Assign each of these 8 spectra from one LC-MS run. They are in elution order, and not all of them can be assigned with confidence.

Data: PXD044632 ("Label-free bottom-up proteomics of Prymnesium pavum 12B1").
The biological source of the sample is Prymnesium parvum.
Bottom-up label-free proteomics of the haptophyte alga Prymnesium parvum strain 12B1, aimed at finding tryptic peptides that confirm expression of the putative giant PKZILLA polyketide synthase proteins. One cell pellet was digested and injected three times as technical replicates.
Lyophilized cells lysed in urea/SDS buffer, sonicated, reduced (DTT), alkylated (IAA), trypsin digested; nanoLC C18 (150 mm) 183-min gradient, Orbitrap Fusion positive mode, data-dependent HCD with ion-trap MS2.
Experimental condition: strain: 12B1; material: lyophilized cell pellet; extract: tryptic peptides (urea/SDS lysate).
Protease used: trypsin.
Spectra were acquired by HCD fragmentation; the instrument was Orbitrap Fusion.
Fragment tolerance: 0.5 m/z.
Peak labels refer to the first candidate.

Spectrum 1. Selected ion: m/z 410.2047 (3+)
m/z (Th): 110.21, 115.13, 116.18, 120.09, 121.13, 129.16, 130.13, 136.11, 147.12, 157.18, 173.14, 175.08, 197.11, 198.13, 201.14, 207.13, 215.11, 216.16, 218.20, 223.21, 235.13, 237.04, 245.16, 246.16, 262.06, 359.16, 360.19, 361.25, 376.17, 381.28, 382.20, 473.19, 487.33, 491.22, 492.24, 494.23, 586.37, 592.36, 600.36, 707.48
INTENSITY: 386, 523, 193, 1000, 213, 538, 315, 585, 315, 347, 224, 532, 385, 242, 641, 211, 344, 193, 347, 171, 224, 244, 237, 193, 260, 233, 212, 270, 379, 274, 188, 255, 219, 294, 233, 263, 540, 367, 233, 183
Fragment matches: 175.08 [y1+] | 262.06 [y2+] | 376.17 [y3+] | 491.22 [y4+] | 586.37 [y10++] | 381.28 [b4+] | 494.23 [b5+] | 157.18 [y1-H2O+] | 473.19 [y4-H2O+] | 359.16 [y3-NH3+ or y6-H2O++] | 110.21 [immonium H] | 120.09 [immonium F]
Leading candidate: GSVHIPFDNSR
How sure: 0.95
Molecular formula: C53H81N17O17
Backbone bonds with an ion: 7 of 10
Species: Prymnesium parvum

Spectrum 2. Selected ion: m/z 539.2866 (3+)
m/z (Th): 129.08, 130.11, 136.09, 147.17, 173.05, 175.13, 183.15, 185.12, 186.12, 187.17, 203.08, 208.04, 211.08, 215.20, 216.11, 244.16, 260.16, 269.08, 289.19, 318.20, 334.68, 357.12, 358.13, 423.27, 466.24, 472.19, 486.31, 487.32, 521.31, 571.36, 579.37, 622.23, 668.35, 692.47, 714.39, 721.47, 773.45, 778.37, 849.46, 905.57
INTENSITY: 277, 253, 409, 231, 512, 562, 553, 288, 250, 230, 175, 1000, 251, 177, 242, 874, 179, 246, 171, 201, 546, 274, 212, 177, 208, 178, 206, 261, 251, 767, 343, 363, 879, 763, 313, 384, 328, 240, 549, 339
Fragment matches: 175.13 [y1+] | 571.36 [y5+] | 668.35 [y6+] | 334.68 [y6++] | 778.37 [b8+] | 849.46 [b9+] | 721.47 [b15++] | 466.24 [b10-NH3++ or b10-H2O++]
Leading candidate: GLQAHAEAAVPPLGER
How sure: 0.85
Molecular formula: C70H114N22O22
Backbone bonds with an ion: 5 of 15
Species: Prymnesium parvum

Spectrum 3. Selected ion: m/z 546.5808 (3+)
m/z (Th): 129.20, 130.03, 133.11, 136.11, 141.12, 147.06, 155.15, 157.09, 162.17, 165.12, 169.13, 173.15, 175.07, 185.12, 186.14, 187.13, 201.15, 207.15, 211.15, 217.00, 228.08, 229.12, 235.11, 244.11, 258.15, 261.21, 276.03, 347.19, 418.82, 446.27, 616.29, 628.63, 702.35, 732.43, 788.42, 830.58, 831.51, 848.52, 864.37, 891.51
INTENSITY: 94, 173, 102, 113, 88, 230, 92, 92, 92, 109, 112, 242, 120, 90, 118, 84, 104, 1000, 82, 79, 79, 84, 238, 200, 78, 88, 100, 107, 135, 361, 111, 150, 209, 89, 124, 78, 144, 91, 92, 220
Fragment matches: 147.06 [y1+] | 276.03 [y2+] | 347.19 [y3+] | 788.42 [y7+] | 702.35 [y12++] | 235.11 [b2+] | 258.15 [y2-H2O+] | 217.00 [b2-H2O+] | 207.15 [a2+]
Leading candidate: SFFC(+57.02)NGHVQVDAEK
How sure: 0.90
Molecular formula: C71H104N20O23S
Backbone bonds with an ion: 5 of 13
Species: Prymnesium parvum

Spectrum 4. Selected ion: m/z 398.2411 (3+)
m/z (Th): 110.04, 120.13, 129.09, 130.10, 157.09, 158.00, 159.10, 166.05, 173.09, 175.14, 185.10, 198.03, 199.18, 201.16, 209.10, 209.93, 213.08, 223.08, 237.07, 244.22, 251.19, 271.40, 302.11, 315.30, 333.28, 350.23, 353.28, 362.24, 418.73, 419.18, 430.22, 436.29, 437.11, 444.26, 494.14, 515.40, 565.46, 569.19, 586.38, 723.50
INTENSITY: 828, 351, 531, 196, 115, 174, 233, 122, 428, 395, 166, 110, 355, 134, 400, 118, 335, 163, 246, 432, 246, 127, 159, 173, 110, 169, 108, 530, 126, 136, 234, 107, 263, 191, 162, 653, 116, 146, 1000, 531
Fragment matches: 175.14 [y1+] | 444.26 [y4+] | 515.40 [y5+] | 586.38 [y6+] | 723.50 [y7+] | 362.24 [y7++] | 419.18 [y8++] | 201.16 [b2+] | 157.09 [y1-H2O+] | 173.09 [a2+] | 110.04 [immonium H]
Leading candidate: LSGVLHAAGVLR
How sure: 0.98
Molecular formula: C53H93N17O14
Backbone bonds with an ion: 7 of 11
Species: Prymnesium parvum

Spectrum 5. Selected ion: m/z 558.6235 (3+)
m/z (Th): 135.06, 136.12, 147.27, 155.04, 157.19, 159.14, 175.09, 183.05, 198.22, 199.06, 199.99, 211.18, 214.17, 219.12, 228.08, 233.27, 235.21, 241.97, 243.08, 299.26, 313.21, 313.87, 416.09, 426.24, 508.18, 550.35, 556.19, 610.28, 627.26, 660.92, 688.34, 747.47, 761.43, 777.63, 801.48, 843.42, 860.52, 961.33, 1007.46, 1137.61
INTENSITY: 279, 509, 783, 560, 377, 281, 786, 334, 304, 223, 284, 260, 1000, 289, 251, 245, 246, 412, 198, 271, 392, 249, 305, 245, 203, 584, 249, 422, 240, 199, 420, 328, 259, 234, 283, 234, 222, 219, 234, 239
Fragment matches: nothing assigned
Leading candidate: no peptide assigned

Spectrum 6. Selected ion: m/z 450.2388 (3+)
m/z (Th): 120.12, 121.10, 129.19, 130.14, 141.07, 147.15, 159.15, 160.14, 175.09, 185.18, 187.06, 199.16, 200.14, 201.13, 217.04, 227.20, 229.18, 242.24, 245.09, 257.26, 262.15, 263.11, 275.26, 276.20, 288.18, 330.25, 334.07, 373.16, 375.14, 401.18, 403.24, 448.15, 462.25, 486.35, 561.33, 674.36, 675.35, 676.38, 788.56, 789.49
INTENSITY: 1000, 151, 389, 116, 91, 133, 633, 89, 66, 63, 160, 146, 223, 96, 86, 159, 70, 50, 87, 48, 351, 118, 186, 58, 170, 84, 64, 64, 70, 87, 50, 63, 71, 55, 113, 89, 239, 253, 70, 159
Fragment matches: 147.15 [y1+] | 275.26 [y2+] | 675.35 [y6+] | 788.56 [y7+] | 187.06 [b2+] | 334.07 [b3+] | 448.15 [b4+] | 561.33 [b5+] | 674.36 [b6+] | 129.19 [y1-H2O+] | 257.26 [y2-H2O+] | 486.35 [y4-NH3+] | 159.15 [a2+] | 120.12 [immonium F]
Leading candidate: DAFNLIGDDIKK
How sure: 0.95
Molecular formula: C60H97N15O20
Backbone bonds with an ion: 7 of 11
Species: Prymnesium parvum

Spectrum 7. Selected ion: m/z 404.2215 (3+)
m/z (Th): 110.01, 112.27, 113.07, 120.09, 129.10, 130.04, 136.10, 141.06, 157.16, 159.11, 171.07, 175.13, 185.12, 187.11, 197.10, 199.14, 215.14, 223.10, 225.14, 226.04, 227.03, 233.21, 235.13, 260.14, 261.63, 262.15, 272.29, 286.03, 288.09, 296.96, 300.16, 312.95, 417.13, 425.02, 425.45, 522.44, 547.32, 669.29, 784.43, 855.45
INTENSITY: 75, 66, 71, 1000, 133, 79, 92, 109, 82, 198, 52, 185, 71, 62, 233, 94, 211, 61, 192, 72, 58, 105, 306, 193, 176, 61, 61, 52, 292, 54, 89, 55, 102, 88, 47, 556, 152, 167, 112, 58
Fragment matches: 175.13 [y1+] | 288.09 [y2+] | 425.02 [y3+] | 522.44 [y4+] | 261.63 [y4++] | 669.29 [y5+] | 784.43 [y6+] | 855.45 [y7+] | 286.03 [y7+++] | 157.16 [y1-H2O+] | 225.14 [b2-H2O+] | 215.14 [a2+] | 110.01 [immonium H] | 120.09 [immonium F]
Leading candidate: ELLADFPHLR
How sure: 0.98
Molecular formula: C56H87N15O15
Backbone bonds with an ion: 7 of 9
Species: Prymnesium parvum

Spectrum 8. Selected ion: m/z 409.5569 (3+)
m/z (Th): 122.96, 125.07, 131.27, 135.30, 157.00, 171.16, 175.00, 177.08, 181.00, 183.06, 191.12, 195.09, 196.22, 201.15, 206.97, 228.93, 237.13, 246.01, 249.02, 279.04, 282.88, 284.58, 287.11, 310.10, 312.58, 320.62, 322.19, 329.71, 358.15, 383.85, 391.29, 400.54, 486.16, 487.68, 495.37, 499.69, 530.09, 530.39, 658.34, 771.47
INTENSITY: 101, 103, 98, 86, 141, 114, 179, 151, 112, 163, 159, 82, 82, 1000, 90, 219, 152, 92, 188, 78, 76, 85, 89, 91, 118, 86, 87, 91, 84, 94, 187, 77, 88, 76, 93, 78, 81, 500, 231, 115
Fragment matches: 175.00 [y1+] | 322.19 [y2+] | 530.39 [y4+] | 658.34 [y5+] | 329.71 [y5++] | 771.47 [y6+] | 499.69 [y9++] | 310.10 [b3-H2O+] | 201.15 [a2+] | 228.93 [b5++ or b2+]
Leading candidate: DLVGALQHAFR
How sure: 0.85
Molecular formula: C55H87N17O15
Backbone bonds with an ion: 6 of 10
Species: Prymnesium parvum